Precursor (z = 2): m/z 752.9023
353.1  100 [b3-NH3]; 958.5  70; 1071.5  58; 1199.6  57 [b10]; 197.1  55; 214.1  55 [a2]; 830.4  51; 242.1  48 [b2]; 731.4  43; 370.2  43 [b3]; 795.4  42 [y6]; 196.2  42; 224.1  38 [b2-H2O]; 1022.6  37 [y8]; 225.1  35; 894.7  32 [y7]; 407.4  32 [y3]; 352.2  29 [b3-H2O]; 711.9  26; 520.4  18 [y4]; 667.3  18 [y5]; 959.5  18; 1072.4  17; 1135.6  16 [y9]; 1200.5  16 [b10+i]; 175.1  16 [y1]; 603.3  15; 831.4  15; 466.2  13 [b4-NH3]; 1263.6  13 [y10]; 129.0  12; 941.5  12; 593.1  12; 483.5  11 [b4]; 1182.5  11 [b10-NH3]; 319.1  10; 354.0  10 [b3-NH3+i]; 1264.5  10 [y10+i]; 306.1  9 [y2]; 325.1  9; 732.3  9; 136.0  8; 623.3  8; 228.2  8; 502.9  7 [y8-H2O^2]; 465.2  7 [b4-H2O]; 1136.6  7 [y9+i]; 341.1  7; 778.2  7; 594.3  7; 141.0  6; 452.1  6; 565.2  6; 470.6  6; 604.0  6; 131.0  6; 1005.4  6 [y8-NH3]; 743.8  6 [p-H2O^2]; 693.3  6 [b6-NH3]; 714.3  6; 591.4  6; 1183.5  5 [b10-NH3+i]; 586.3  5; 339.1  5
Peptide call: QLQLQVQM(ox)LTMR
Confidence: high
Lower-ranked matches: none in contention
Modifications: oxidation on M8; Chemical formula: C63H113N19O19S2; Theoretical neutral mass: 1503.7902 Da; Mass error: -0.1 ppm; Observed mass: 1503.790 Da; Residues whose order the peaks leave open: Q1-L2

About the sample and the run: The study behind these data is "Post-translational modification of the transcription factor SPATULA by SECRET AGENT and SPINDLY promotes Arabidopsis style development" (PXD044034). The biological material was derived from Arabidopsis thaliana. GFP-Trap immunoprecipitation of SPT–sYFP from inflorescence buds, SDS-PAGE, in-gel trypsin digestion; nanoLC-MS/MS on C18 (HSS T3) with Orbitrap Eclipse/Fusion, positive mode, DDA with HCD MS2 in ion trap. The sample: material: inflorescence. Proteins were proteolysed with trypsin. Fragmentation: HCD. MS2 resolution: low (0.5 m/z tolerance).